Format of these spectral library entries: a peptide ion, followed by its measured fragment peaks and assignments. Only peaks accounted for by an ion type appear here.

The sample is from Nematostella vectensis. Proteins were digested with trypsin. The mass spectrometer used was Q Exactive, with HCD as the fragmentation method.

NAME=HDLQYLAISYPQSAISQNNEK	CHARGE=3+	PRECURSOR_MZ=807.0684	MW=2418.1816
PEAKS
• 226.118	586 <internal PQ>
• 249.160	318 <internal YL-CO>
• 277.154	284 <internal YL>
• 313.151	211 <internal PQS>
• 366.176	183 <b3>
• 385.695	351 <b6++>
• 390.201	413 <y3>
• 421.215	276 <b7++>
• 494.235	232 <b4>
• 504.243	188 <y4>
• 512.267	186 <b9-H2O++>
• 599.791	299 <y11-NH3++>
• 608.302	691 <y11++>
• 657.298	636 <b5>
• 719.332	899 <y6>
• 770.383	728 <b6>
• 832.416	512 <y7>
• 841.419	968 <b7>
• 903.453	289 <y8>
• 954.503	373 <b8>
• 990.485	665 <y9>
• 1023.522	532 <b9-H2O>
• 1041.540	239 <b9>
• 1118.548	189 <y10>
• 1186.589	299 <b10-H2O>
• 1198.577	186 <y11-NH3>
• 1215.596	999 <y11>
ID confidence: 99%

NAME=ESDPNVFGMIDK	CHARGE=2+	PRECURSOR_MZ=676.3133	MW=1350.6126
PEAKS
• 102.055	290 <a1>
• 104.053	280 <immonium M>
• 120.081	692 <immonium F>
• 129.102	549 <y1-H2O>
• 147.113	421 <y1>
• 189.087	140 <a2>
• 199.071	156 <b2-H2O>
• 201.123	148 <internal ID-CO>
• 212.103	828 <internal PN>
• 213.087	146 <internal DP>
• 229.118	199 <internal ID>
• 262.140	366 <y2>
• 311.171	221 <internal PNV>
• 314.098	158 <b3-H2O>
• 327.129	154 <internal DPN>
• 375.224	199 <y3>
• 510.763	529 <y9++>
• 525.192	140 <b5-H2O>
• 563.286	555 <y5>
• 624.261	266 <b6-H2O>
• 710.354	999 <y6>
• 809.420	399 <y7>
• 923.465	147 <y8>
• 1020.519	467 <y9>
ID confidence: 99%